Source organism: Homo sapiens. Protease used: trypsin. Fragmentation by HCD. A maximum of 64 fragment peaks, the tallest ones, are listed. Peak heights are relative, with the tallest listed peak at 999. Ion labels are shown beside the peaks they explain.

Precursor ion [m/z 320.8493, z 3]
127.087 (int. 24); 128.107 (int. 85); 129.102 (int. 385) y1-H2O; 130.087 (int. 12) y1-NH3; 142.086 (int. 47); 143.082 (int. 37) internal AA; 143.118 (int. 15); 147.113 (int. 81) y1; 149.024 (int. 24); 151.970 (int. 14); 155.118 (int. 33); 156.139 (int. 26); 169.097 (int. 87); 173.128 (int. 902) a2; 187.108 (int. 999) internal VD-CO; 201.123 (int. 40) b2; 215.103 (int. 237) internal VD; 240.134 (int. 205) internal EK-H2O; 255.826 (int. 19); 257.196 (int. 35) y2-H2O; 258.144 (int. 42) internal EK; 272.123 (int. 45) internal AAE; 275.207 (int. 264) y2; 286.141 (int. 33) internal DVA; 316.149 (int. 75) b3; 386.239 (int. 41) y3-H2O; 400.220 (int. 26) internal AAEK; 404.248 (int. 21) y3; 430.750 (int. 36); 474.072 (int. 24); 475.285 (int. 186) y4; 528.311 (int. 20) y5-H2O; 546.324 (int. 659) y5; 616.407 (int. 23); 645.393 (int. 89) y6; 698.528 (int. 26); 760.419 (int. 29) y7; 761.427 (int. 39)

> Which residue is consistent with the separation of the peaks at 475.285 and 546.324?
Gap of 71.039 observed, consistent with residue mass 71.037 for alanine (A).

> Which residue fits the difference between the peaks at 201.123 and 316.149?
Spacing 115.026 -> aspartate (D), residue mass 115.027.

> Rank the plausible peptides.
TVDVAAEKK, probability 99%

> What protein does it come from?
SAP domain-containing ribonucleoprotein (SARNP, P82979), residues 81 to 89.

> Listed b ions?
b2 and b3.

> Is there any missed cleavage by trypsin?
Missed after K8; count 1.